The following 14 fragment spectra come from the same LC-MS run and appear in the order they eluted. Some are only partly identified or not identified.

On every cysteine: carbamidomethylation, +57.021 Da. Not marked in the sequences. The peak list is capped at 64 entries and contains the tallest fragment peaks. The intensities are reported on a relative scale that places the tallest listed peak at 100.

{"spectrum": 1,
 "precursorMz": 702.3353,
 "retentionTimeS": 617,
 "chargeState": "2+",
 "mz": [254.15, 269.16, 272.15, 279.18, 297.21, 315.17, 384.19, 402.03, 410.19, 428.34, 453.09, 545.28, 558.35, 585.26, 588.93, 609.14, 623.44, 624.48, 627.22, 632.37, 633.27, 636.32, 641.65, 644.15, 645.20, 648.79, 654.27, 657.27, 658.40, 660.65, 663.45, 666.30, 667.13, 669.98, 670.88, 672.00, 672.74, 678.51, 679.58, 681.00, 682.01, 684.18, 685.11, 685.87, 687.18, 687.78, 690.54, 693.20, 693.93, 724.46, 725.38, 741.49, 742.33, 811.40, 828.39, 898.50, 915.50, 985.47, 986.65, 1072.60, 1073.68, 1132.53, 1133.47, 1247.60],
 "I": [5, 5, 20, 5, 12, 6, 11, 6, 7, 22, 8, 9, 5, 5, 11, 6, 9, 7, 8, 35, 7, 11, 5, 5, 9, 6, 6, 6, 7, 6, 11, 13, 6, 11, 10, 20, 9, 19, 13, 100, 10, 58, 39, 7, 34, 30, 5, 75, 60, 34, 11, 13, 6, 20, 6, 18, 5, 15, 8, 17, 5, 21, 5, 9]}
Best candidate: (+26)-NSSSSSSPSERPR (prob. 90%)
Assignments: [(254.15, "y2-H2O"), (272.15, "y2"), (297.21, "b3-H2O"), (315.17, "b3"), (384.19, "b4-H2O"), (428.34, "y3"), (545.28, "y10++"), (558.35, "b6-H2O"), (588.93, "y11++"), (623.44, "y12-H2O++"), (632.37, "y12++"), (645.20, "b7-H2O"), (663.45, "b7"), (693.20, "precursor-H2O++"), (724.46, "y6-NH3"), (725.38, "y6-NH3 iso1"), (741.49, "y6"), (811.40, "y7-NH3"), (828.39, "y7"), (898.50, "y8-NH3"), (915.50, "y8"), (985.47, "y9-NH3"), (986.65, "y9-NH3 iso1"), (1072.60, "y10-NH3"), (1073.68, "y10-NH3 iso1"), (1132.53, "b11"), (1133.47, "b11 iso1")]

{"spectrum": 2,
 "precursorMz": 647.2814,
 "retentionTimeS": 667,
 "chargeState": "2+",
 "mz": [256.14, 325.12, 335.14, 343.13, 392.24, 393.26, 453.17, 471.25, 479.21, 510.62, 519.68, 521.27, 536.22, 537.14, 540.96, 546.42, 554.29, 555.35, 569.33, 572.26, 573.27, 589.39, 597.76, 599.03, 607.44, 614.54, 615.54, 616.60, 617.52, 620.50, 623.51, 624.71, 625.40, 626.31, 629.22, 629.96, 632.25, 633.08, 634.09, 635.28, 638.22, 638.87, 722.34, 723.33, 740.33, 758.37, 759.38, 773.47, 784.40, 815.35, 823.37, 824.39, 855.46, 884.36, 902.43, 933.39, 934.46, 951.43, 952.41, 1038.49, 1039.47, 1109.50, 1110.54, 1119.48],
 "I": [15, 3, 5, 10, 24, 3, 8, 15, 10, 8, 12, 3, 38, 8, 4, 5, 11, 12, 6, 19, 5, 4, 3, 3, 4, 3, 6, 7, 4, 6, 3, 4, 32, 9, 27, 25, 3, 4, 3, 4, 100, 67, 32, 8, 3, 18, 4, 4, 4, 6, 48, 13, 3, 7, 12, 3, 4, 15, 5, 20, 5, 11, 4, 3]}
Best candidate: (+26)-SAASQTADGSGCR (prob. 90%)
Assignments: [(256.14, "b3"), (325.12, "b4-H2O"), (335.14, "y2"), (343.13, "b4"), (392.24, "y3"), (393.26, "y3 iso1"), (453.17, "b5-H2O"), (471.25, "b5"), (479.21, "y4"), (519.68, "y10++"), (536.22, "y5"), (537.14, "y5 iso1"), (554.29, "b6-H2O"), (555.35, "y11++ or b6-NH3"), (572.26, "b6"), (573.27, "b6 iso1"), (625.40, "b7-H2O"), (638.22, "precursor-H2O++"), (722.34, "y7"), (723.33, "y7 iso1"), (740.33, "b8-H2O"), (758.37, "b8"), (759.38, "b8 iso1"), (815.35, "b9"), (823.37, "y8"), (824.39, "y8 iso1"), (884.36, "b10-H2O"), (902.43, "b10"), (933.39, "y9-H2O"), (934.46, "y9-NH3"), (951.43, "y9"), (952.41, "y9 iso1"), (1038.49, "y10"), (1039.47, "y10 iso1"), (1109.50, "y11"), (1110.54, "y11 iso1"), (1119.48, "b12")]

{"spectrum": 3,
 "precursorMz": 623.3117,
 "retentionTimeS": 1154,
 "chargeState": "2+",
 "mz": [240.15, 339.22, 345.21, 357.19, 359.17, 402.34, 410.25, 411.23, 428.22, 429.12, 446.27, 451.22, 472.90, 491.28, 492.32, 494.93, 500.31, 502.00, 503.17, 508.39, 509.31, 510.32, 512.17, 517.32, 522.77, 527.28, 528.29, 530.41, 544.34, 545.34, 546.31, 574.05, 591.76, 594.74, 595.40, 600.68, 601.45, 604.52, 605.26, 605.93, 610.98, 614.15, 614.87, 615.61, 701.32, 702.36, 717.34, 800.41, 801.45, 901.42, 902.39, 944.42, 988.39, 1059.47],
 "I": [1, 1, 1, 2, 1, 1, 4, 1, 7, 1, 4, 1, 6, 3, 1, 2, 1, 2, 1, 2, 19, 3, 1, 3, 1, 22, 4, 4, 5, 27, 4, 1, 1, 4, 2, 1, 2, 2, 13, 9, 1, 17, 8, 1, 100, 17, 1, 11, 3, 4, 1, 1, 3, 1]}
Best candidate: VSASTVPTD(-h2o)GSSR (prob. 35%) or VSASTVPTDGSS(-h2o)R (prob. 25%) or VSASTVPTDGS(-h2o)SR (prob. 20%) or VSASTVPT(-h2o)DGSSR (prob. 5%)
The site of the modification is ambiguous.
Assignments for the first candidate: [(428.22, "b5-H2O"), (429.12, "b5-H2O iso1"), (446.27, "b5"), (517.32, "a6"), (527.28, "b6-H2O"), (530.41, "y11++"), (545.34, "b6"), (546.31, "b6 iso1"), (614.15, "precursor-H2O++"), (701.32, "y7"), (702.36, "y7 iso1"), (800.41, "y8"), (801.45, "y8 iso1"), (901.42, "y9"), (902.39, "y9 iso1"), (988.39, "y10")]

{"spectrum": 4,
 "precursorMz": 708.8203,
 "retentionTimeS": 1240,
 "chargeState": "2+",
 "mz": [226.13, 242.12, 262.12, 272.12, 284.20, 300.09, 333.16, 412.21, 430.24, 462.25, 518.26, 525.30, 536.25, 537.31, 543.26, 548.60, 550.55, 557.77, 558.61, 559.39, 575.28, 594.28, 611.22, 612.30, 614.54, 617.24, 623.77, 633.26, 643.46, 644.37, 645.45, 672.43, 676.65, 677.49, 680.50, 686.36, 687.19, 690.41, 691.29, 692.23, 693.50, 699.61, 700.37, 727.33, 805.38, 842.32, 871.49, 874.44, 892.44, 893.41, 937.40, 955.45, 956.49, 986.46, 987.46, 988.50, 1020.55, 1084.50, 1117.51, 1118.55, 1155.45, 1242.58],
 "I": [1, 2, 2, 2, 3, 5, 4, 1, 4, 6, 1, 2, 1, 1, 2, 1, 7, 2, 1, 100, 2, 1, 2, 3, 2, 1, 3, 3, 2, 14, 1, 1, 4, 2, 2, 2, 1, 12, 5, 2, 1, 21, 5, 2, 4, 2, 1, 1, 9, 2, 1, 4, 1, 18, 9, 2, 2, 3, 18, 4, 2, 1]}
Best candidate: (+26)-SGEPQSDDIEASR (prob. 85%)
Assignments: [(300.09, "b3"), (333.16, "y3"), (462.25, "y4"), (525.30, "b5"), (559.39, "y10++"), (575.28, "y5"), (612.30, "b6"), (623.77, "y11++"), (690.41, "y6"), (691.29, "y6 iso1"), (699.61, "precursor-H2O++"), (727.33, "b7"), (805.38, "y7"), (842.32, "b8"), (892.44, "y8"), (893.41, "y8 iso1"), (955.45, "b9"), (956.49, "b9 iso1"), (1084.50, "b10"), (1117.51, "y10"), (1118.55, "y10 iso1"), (1155.45, "b11"), (1242.58, "b12")]

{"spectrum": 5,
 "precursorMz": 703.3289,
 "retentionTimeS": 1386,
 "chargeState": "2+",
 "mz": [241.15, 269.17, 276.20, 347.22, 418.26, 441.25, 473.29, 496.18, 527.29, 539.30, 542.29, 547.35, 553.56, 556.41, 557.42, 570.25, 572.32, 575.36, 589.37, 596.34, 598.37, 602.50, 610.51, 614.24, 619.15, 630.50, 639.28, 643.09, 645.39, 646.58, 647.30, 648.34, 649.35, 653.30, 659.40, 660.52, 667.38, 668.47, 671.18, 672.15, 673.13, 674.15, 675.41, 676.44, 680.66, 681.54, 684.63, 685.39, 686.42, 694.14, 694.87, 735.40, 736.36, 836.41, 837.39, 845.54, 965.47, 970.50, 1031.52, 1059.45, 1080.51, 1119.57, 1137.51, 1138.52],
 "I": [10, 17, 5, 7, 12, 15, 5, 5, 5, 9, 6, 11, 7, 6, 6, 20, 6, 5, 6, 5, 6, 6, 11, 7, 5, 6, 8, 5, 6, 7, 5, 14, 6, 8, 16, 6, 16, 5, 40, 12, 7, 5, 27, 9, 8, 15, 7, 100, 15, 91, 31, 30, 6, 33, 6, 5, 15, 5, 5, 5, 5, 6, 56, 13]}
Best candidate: (+26)-IEGDETSTEAATR (prob. 80%)
Assignments: [(241.15, "a2"), (269.17, "b2"), (276.20, "y2"), (347.22, "y3"), (418.26, "y4"), (441.25, "b4"), (542.29, "a5"), (547.35, "y5"), (570.25, "b5"), (648.34, "y6"), (649.35, "y6 iso1"), (653.30, "b6-H2O"), (671.18, "b6"), (672.15, "b6 iso1"), (694.14, "precursor-H2O++"), (735.40, "y7"), (736.36, "y7 iso1"), (836.41, "y8"), (837.39, "y8 iso1"), (965.47, "y9"), (970.50, "b9-H2O"), (1031.52, "a10"), (1059.45, "b10"), (1080.51, "y10"), (1119.57, "y11-H2O"), (1137.51, "y11"), (1138.52, "y11 iso1")]

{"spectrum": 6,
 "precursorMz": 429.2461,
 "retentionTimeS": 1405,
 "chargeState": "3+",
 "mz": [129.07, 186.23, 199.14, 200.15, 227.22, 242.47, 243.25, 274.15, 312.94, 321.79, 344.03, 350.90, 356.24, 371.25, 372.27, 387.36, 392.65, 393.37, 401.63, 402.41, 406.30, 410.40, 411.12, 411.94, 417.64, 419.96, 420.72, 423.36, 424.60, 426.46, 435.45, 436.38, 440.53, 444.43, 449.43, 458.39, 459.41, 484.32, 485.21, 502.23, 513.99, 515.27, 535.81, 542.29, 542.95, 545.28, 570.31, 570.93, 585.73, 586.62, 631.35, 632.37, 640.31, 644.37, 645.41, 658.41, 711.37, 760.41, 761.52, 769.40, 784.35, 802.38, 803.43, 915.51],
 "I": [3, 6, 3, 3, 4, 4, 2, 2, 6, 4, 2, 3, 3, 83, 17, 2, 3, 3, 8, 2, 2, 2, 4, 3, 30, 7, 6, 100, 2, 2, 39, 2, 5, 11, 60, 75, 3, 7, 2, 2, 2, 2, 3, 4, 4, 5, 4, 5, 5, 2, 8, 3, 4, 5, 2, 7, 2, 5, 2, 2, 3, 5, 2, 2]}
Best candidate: KIESGEGTIPVR (prob. 99%)
Assignments: [(274.15, "y2"), (321.79, "y6++"), (371.25, "y3 or b3"), (423.36, "precursor-H2O+++"), (449.43, "b9-H2O++ or y9-H2O++"), (458.39, "y9++ or b9++"), (484.32, "y4"), (485.21, "y4 iso1"), (515.27, "b5"), (644.37, "b6"), (645.41, "b6 iso1"), (784.35, "b8-H2O"), (802.38, "b8"), (803.43, "b8 iso1")]

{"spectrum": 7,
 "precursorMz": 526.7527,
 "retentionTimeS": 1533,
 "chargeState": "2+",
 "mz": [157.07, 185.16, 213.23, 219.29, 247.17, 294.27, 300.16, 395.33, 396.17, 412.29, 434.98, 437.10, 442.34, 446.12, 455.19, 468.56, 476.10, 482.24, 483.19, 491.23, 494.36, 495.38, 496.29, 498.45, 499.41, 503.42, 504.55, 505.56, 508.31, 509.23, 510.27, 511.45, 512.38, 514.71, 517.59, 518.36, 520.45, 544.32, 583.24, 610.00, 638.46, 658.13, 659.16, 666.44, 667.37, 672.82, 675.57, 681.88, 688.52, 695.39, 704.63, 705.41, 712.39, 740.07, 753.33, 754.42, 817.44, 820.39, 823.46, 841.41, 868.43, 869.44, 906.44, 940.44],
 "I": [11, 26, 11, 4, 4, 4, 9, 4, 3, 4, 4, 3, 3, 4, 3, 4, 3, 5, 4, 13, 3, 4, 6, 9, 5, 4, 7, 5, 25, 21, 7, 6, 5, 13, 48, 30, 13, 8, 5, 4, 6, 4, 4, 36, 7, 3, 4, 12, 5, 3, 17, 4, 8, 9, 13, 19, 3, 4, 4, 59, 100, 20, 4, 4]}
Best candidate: ALDDENTFK (prob. 99%)
Assignments: [(157.07, "a2"), (185.16, "b2"), (294.27, "y2"), (300.16, "b3"), (395.33, "y3"), (491.23, "y4-H2O or y8++"), (517.59, "precursor-H2O++"), (544.32, "b5"), (638.46, "y5"), (753.33, "y6"), (868.43, "y7"), (869.44, "y7 iso1"), (906.44, "b8")]

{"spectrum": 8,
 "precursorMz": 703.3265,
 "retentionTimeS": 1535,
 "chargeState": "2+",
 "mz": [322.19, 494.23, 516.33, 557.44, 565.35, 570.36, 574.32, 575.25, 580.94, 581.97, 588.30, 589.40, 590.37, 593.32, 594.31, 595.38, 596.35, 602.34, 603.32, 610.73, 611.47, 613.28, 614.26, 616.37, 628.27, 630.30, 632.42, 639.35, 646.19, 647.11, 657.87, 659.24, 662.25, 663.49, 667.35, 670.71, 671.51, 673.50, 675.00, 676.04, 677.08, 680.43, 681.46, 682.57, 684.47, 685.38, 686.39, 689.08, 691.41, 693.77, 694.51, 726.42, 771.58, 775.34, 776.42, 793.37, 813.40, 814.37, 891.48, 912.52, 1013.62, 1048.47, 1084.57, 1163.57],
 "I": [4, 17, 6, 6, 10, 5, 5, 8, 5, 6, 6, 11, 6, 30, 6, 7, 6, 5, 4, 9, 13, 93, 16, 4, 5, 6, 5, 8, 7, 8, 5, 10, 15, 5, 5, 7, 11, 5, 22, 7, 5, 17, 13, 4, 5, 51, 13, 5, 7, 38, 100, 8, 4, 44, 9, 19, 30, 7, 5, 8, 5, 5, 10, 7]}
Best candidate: SD(-h2o)HGDVSLPPEDR (prob. 50%) or S(-h2o)DHGDVSLPPEDR (prob. 30%) or SDHGD(-h2o)VSLPPEDR (prob. 5%)
The site of the modification is ambiguous.
Assignments for the first candidate: [(322.19, "b3"), (494.23, "b5"), (516.33, "y4"), (575.25, "b6-H2O"), (593.32, "b6"), (594.31, "b6 iso1"), (595.38, "y5-H2O"), (611.47, "y11++"), (613.28, "y5"), (614.26, "y5 iso1"), (662.25, "b7-H2O"), (680.43, "b7"), (694.51, "precursor-H2O++"), (726.42, "y6"), (775.34, "b8-H2O"), (776.42, "b8-H2O iso1"), (793.37, "b8"), (813.40, "y7"), (814.37, "y7 iso1"), (912.52, "y8"), (1084.57, "y10")]

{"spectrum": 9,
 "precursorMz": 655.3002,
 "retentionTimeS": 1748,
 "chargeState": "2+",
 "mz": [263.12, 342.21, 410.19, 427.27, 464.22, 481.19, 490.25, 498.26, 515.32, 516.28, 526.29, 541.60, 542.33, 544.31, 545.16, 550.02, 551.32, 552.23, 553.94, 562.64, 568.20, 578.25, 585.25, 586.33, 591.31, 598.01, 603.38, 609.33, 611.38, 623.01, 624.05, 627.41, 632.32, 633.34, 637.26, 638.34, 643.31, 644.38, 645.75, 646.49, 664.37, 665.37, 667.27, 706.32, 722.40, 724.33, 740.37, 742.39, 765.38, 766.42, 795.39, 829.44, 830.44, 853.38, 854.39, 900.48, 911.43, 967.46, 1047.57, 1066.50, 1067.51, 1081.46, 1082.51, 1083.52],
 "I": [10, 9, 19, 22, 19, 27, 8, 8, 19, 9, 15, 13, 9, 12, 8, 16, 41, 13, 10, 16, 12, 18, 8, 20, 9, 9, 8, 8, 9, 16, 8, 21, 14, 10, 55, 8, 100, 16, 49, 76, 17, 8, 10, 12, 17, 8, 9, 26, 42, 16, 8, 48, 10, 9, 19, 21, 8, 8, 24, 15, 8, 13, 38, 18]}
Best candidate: DM(ox)FASVGADGS(-h2o)VR (prob. 55%) or DM(ox)FASVGAD(-h2o)GSVR (prob. 30%)
The site of the modification is ambiguous.
Assignments for the first candidate: [(263.12, "b2"), (410.19, "b3"), (481.19, "b4"), (498.26, "y5-NH3"), (515.32, "y5"), (568.20, "b5"), (586.33, "y6"), (598.01, "y12++"), (643.31, "y7"), (644.38, "y7 iso1"), (646.49, "precursor-H2O++"), (667.27, "b6"), (706.32, "b7-H2O"), (724.33, "b7"), (742.39, "y8"), (795.39, "b8"), (829.44, "y9"), (830.44, "y9 iso1"), (900.48, "y10"), (967.46, "b10"), (1047.57, "y11")]

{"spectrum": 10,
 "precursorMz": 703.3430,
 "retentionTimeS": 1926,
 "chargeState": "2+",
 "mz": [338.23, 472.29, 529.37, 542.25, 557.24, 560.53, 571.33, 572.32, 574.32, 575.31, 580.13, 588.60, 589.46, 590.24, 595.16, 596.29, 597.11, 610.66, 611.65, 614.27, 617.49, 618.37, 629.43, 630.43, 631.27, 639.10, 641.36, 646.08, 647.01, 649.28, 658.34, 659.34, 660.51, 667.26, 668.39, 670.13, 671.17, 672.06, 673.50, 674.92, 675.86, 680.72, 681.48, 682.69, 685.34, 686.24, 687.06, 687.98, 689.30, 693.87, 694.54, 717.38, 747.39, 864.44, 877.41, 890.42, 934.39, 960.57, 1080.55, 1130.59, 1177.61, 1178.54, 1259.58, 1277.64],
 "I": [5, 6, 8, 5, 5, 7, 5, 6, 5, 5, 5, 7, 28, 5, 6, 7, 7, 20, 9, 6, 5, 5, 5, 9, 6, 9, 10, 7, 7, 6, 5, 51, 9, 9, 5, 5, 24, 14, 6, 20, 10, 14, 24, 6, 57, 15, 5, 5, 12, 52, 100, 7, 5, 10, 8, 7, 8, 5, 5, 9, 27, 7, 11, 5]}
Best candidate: no confident match

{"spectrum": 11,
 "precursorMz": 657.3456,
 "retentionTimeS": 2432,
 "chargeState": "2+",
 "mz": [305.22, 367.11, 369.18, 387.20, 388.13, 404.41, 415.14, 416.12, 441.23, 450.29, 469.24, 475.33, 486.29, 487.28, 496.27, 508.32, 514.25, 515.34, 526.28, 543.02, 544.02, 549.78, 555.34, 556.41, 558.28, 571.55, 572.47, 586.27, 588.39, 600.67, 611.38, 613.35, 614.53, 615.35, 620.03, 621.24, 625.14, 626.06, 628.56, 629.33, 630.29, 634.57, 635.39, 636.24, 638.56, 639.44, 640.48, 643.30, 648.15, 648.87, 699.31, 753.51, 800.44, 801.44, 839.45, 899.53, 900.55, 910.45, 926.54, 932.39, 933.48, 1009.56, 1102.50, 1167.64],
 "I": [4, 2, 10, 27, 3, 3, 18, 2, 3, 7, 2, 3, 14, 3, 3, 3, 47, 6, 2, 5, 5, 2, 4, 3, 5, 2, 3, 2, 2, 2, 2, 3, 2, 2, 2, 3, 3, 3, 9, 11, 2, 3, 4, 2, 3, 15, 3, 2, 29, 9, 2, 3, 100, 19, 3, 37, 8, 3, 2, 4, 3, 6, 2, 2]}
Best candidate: M(ox)D(-h2o)GIVPDIAVGTK (prob. 80%)
Assignments: [(305.22, "y3"), (387.20, "a4 or y4-NH3"), (404.41, "y4"), (415.14, "b4"), (416.12, "b4 iso1"), (450.29, "y9++"), (475.33, "y5"), (486.29, "a5"), (496.27, "b5-H2O"), (514.25, "b5"), (515.34, "b5 iso1"), (588.39, "y6"), (611.38, "b6"), (648.15, "precursor-H2O++"), (800.44, "y8"), (801.44, "y8 iso1"), (839.45, "b8"), (899.53, "y9"), (900.55, "y9 iso1"), (910.45, "b9"), (1009.56, "b10"), (1167.64, "b12")]

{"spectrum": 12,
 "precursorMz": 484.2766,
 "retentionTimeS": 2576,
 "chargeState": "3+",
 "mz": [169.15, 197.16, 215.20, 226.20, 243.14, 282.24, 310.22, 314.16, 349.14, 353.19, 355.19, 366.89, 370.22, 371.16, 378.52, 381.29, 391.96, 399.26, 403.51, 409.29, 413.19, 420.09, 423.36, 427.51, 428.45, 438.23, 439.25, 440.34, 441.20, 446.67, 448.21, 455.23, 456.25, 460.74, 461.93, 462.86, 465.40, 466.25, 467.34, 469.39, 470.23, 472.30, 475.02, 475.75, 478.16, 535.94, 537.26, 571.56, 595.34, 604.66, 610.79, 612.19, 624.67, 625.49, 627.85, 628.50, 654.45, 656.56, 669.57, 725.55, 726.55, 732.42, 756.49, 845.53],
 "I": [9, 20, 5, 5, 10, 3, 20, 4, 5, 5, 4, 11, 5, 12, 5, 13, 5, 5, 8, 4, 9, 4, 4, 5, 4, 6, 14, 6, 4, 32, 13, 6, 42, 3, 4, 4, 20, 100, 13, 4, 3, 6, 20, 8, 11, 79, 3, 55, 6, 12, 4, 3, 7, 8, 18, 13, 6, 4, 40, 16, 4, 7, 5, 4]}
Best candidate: (+26)-LGLAPQIHDLYGK (prob. 80%)
Assignments: [(169.15, "a2"), (197.16, "b2"), (282.24, "a3"), (310.22, "b3"), (366.89, "y6++"), (381.29, "b4"), (423.36, "y7++"), (535.94, "y9++"), (571.56, "y10++"), (595.34, "y5"), (627.85, "y11++"), (656.56, "y12++"), (732.42, "y6"), (845.53, "y7")]

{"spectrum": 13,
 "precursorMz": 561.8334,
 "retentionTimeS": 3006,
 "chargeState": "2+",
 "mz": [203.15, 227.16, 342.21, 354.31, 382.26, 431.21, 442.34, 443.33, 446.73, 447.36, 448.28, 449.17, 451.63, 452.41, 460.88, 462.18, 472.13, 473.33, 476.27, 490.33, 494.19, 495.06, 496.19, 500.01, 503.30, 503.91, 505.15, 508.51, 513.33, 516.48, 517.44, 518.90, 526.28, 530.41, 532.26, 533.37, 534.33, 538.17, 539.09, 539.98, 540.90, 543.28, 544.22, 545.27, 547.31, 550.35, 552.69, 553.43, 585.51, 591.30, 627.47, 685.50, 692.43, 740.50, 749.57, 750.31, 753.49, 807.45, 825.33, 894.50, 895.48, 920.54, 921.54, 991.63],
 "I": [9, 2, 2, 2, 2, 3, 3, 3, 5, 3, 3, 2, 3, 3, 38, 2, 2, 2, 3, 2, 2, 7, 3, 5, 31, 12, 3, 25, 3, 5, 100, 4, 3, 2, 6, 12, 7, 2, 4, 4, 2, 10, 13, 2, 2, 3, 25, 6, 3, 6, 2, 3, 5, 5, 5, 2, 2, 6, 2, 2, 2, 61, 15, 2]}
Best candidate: LNHLLTDILA (prob. 99%)
Assignments: [(203.15, "y2"), (431.21, "y4"), (460.88, "b8++"), (508.51, "b9-H2O++"), (517.44, "b9++"), (532.26, "y5"), (552.69, "precursor-H2O++"), (591.30, "b5"), (692.43, "b6"), (740.50, "y7-H2O"), (807.45, "b7"), (895.48, "y8"), (920.54, "b8"), (921.54, "b8 iso1"), (991.63, "y9-H2O")]

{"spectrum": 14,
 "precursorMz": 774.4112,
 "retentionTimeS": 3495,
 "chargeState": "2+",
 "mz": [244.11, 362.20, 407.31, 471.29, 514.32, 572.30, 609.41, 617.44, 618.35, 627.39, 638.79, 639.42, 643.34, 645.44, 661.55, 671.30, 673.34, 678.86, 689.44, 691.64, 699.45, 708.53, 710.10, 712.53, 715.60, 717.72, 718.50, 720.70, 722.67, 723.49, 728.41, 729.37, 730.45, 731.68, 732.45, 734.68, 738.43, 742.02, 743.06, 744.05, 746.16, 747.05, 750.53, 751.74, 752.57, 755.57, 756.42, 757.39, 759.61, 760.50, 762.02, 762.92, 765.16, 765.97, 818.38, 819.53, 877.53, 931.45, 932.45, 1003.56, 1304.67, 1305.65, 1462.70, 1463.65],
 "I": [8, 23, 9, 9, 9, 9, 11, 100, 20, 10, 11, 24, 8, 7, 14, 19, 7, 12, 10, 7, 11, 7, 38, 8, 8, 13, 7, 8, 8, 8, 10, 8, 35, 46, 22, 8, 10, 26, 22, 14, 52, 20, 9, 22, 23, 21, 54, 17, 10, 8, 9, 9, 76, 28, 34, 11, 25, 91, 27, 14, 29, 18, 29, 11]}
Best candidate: (ac)-AVEDDVFIPLYPK (prob. 80%)
Assignments: [(244.11, "y2"), (407.31, "y3"), (572.30, "b5"), (617.44, "y5"), (618.35, "y5 iso1"), (643.34, "a6"), (671.30, "b6"), (712.53, "y6-H2O"), (730.45, "y6"), (765.16, "precursor-H2O++"), (818.38, "b7"), (819.53, "b7 iso1"), (877.53, "y7"), (931.45, "b8"), (932.45, "b8 iso1"), (1304.67, "b11"), (1305.65, "b11 iso1")]

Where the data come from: Sample details: run type: standard; material: synthetic tryptic peptide pool. MS instrument: Orbitrap Fusion ETD | fragmentation: CID. Low-resolution MS/MS; allow 0.5 m/z on fragment masses. The peptides are synthetic standards.